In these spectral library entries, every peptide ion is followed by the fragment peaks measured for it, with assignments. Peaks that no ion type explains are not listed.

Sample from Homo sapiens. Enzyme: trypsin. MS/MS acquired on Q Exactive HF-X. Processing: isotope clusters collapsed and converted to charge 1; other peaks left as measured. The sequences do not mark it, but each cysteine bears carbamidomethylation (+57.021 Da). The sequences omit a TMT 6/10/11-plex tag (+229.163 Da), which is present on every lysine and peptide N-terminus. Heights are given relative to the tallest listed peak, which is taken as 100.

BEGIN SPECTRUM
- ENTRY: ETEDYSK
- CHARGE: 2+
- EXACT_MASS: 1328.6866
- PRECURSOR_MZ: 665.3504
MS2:
102.06,3 [imm E]; 136.08,5 [imm Y]; 230.17,65 [intact tag]; 331.22,11 [a1]; 346.13,1 [internal-TED]
359.21,15 [b1]; 376.28,13 [y1]; 432.27,2 [a2]; 460.26,5 [b2]; 463.31,10 [y2]
561.31,3 [a3]; 589.30,7 [b3]; 626.37,23 [y3]; 704.33,33 [b4]; 741.40,7 [y4]
839.40,2 [a5]; 867.40,7 [b5]; 870.44,4 [y5]; 954.43,4 [b6]; 971.49,8 [y6]
1329.70,100 [precursor]
END SPECTRUM
Confidence in the match: 99%

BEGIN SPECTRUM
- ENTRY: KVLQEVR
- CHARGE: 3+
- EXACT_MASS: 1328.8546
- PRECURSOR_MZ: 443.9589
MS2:
101.07,4 [imm Q]; 102.06,3 [imm E]; 112.09,5 [imm R-NH3]; 158.09,14 [y1-NH3]; 175.12,58 [y1]
230.17,100 [intact tag]; 257.16,8 [y2-NH3]; 274.19,45 [y2]; 531.29,3 [y4]; 559.43,13 [a1]
587.43,12 [b1]; 644.37,6 [y5]; 658.50,11 [a2]; 686.50,16 [b2]; 743.44,5 [y6]
771.59,10 [a3]; 799.58,26 [b3]; 899.65,12 [a4]; 927.64,32 [b4]; 1028.69,23 [a5]
1056.68,30 [b5]
END SPECTRUM
Confidence in the match: 99%

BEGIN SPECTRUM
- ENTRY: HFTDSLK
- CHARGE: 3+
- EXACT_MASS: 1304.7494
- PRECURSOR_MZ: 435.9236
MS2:
110.07,26 [imm H]; 120.08,95 [imm F]; 184.12,5 [b1++]; 230.17,100 [intact tag]; 339.23,11 [a1]
367.23,49 [b1]; 376.28,42 [y1]; 486.30,3 [a2]; 489.36,10 [y2]; 514.30,9 [b2]
576.39,10 [y3]; 597.34,8 [b3-H2O]; 615.35,6 [b3]; 691.42,7 [y4]; 712.36,4 [b4-H2O]
730.37,10 [b4]; 799.40,3 [b5-H2O]
END SPECTRUM
Confidence in the match: 99%